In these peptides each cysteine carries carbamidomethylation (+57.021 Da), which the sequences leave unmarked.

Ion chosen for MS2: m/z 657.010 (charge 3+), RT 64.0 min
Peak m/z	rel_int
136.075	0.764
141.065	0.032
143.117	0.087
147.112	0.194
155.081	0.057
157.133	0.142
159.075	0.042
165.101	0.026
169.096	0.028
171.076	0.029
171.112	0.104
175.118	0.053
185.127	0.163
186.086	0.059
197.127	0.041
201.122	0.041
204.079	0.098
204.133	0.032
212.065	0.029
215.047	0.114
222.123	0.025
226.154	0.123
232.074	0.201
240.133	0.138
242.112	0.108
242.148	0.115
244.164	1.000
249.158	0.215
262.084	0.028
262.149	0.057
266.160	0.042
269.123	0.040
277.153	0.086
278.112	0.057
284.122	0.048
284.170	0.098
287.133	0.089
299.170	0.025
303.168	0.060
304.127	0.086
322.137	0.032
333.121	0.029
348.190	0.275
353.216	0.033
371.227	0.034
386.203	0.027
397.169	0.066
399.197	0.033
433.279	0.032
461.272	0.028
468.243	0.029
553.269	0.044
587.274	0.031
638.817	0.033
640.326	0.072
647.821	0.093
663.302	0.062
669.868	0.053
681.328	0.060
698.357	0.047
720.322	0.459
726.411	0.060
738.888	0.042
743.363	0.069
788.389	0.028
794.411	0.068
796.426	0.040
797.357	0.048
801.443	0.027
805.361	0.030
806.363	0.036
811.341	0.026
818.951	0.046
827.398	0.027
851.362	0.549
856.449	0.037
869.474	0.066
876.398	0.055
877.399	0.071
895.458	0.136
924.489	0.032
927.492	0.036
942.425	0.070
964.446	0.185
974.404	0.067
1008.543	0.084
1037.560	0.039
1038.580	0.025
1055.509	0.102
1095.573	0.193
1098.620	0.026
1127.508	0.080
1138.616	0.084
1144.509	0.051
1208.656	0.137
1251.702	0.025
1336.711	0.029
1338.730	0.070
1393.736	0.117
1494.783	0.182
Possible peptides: {"ACTGQLSLTLQRPPSDPK": "very high"}
Modified residues: only the fixed ones; Molecular formula: C83H141N25O28S; Intensity explained: 26%; Protein's organism: Sparus aurata; Observed mass: 1968.008 Da
Ion assignments:
mz,ion
147.112,y1 +K
244.164,y2 +P
640.326,y6
796.426,y7 +R
924.489,y8 +Q
1037.560,y9 +L
1138.616,y10 +T
1251.702,y11 +L
1338.730,y12 +S
669.868,y12++
726.411,y13++ +L
818.951,y15++ +GQ
869.474,y16++ +T
232.074,b2 +AC
333.121,b3 +T
226.154,y2-H2O
204.079,a2
269.123,TGQ-H2O internal
287.133,TGQ internal
299.170,GQL internal
386.203,GQLS internal
397.169,PPSD internal
Looks chimeric with: ALYIMGGNTESR/2 at m/z 656.32, with y1 175.118, b2 185.127, y2 262.149, b3 348.190, b4 461.272, y6 663.302, y7 720.322, y8 851.362, y9 964.446, y10 1127.508

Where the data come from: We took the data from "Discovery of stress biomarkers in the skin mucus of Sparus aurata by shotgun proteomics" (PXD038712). The sample is from Sparus aurata. Sample details: material: skin mucus; treatment: hypoxia. enzyme=trypsin. These spectra were measured on Q Exactive.